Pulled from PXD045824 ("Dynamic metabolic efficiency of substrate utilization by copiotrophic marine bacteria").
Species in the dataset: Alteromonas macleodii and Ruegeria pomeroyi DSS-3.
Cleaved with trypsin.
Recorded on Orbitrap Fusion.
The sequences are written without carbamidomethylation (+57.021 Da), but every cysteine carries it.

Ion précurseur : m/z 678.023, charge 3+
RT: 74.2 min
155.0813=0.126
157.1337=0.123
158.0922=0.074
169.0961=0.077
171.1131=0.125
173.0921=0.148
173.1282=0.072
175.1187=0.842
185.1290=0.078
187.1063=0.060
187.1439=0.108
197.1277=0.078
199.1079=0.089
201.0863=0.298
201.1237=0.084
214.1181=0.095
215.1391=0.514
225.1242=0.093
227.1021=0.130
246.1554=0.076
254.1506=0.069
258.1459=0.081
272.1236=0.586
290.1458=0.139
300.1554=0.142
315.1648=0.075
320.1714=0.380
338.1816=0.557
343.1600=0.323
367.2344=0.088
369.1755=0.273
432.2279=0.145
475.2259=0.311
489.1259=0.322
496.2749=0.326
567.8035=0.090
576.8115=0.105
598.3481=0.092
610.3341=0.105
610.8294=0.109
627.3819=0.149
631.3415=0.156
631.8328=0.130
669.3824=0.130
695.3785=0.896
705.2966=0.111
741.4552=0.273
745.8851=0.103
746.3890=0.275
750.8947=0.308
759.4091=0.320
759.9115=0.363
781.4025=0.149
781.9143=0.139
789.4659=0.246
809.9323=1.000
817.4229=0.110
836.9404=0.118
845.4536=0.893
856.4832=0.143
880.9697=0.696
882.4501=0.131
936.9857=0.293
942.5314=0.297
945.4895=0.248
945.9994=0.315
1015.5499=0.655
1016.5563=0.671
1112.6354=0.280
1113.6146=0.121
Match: AAEAATQGILDFNRSPSRK - fairly high, 90%
Modified residues: none; Elemental formula: C86H142N28O29; Theoretical neutral mass: 2031.0498 Da; Explained intensity: 40%; Bonds covered: 8 of 18; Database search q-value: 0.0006; Species: Ruegeria pomeroyi; Measured neutral mass: 2031.047 Da; Order taken from the database: G8-I9, L10-D11, F12-K19
Peaks accounted for: 272.1236 b3, 315.1648 a4, 343.1600 b4, 496.2749 y8++, 610.3341 y10++, 695.3785 y12++, 750.8947 y13-NH3++, 759.4091 y13++, 759.9115 y13++ 13C, 809.9323 y14++, 836.9404 y15-NH3++, 845.4536 y15++, 880.9697 y16++, 936.9857 y17-NH3++, 945.4895 y17++, 945.9994 y17++ 13C